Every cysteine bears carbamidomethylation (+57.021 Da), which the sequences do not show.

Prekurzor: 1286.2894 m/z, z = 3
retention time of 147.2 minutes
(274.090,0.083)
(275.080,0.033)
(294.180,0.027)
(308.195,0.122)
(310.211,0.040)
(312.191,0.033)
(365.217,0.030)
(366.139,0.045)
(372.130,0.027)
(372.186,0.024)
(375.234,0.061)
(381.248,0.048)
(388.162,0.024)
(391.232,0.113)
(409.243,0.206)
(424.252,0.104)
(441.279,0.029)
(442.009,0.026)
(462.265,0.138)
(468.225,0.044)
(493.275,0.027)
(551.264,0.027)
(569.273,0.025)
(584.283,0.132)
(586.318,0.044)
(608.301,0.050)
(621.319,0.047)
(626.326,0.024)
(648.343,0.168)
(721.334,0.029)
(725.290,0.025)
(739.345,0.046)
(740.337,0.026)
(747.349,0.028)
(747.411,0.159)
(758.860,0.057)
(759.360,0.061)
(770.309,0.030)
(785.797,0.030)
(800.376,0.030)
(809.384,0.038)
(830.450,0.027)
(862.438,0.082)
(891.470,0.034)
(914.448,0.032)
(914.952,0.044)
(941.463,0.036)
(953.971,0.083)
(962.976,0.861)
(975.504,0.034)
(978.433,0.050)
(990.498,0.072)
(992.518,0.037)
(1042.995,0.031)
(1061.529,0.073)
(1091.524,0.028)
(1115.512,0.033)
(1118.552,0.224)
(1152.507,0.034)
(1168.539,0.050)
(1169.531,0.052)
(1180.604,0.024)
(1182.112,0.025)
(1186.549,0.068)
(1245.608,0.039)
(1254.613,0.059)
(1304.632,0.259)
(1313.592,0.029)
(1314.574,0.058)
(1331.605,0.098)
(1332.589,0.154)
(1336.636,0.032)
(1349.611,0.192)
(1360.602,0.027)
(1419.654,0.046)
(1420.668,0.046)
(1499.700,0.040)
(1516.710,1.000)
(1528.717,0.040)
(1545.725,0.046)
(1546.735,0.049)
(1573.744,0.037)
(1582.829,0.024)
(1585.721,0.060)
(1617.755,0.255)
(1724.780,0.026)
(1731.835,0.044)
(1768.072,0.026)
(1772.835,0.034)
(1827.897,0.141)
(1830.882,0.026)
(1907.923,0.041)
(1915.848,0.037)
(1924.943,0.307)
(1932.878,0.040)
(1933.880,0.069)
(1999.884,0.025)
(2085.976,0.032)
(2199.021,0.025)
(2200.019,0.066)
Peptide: SNGLGPVMSGNTAYPVINCPPLTPDWGAQDVWSSLR
Confidence in the match: 0.99
Mods: only the fixed ones; Chemical formula: C170H258N46O53S2; Bond coverage: 21 of 35; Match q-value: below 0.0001; Source protein: PurE domain-containing protein (PAICS, A0A671TYT7); Position in protein: 946-981; Observed mass: 3855.846 Da
Explained peaks:
m/z 1516.710: y13
m/z 962.976: y17++
m/z 1924.943: y17
m/z 1304.632: y11
m/z 1617.755: y14
m/z 1118.552: y10
m/z 409.243: internal PPLT
m/z 1349.611: b14
m/z 648.343: y5
m/z 747.411: y6
m/z 1332.589: b14-NH3
m/z 1827.897: y16
m/z 462.265: y4
m/z 584.283: internal PVINC
m/z 308.195: internal PPL
m/z 424.252: internal PVIN
m/z 1331.605: b14-H2O
m/z 953.971: y17-H2O++
m/z 862.438: y7
m/z 1061.529: y9
m/z 990.498: y8
m/z 1933.880: b19 13C
m/z 1186.549: b13
m/z 759.360: y13++ 13C
m/z 375.234: y3
m/z 1254.613: y22++
m/z 758.860: y13++
m/z 1169.531: b13-NH3
m/z 608.301: b7-NH3
m/z 1168.539: b13-H2O
m/z 1546.735: b16 13C
m/z 621.319: internal PPLTPD
m/z 739.345: b8-NH3
m/z 1545.725: b16
m/z 1420.668: y12 13C
m/z 1419.654: y12
m/z 468.225: internal CPPL
m/z 914.952: y16++ 13C
m/z 1907.923: y17-NH3
m/z 1932.878: b19
m/z 1499.700: y13-NH3
m/z 310.211: internal PVI
m/z 1528.717: b16-NH3
m/z 1245.608: y22-H2O++
m/z 809.384: y14++
m/z 1915.848: b19-NH3
m/z 1772.835: b18
m/z 1115.512: b12
m/z 312.191: internal PLT
m/z 275.080: internal NC
m/z 914.448: y16++
m/z 1042.995: y18++
m/z 800.376: y14-H2O++
m/z 551.264: y10-NH3++
m/z 294.180: internal PLT-H2O
m/z 372.130: internal NCP
m/z 2199.021: y19
m/z 372.186: b4
m/z 388.162: internal INC

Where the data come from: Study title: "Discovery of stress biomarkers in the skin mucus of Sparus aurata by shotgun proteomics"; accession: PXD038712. Sample source (organism): Sparus aurata. Experimental condition: material: skin mucus; treatment: hypoxia. Cleavage enzyme: trypsin. Instrument | Q Exactive.